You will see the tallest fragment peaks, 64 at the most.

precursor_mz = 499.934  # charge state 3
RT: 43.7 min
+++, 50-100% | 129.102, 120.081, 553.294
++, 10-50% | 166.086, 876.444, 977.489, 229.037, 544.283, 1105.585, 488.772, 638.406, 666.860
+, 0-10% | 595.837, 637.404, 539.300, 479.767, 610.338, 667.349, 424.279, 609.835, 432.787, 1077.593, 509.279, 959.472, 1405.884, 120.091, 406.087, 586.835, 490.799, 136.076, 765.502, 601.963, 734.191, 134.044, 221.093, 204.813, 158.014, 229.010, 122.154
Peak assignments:
  166.086 y1
  488.772 b9 2+
  1105.585 b10
  553.294 b10 2+
  609.835 b11 2+
  666.860 b12 2+
  479.767 b9-H2O 2+
  544.283 b10-H2O 2+
  1077.593 a10
  120.081 imm(F)
  610.338 b11 2+ isotope
Suggested sequence: KTSTTVRTTEINF
P(correct): 90%
Could also be: none in contention
Chemical formula: C64H108N18O23
Share of listed intensity explained: 44%
Bond coverage: 4 of 12

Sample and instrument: This one is from Homo sapiens. Experimental condition: material: frontal cortex; clinical group: Alzheimer's disease. Digestion: Lys-N. The spectra come from Orbitrap Eclipse, and fragmentation was by HCD.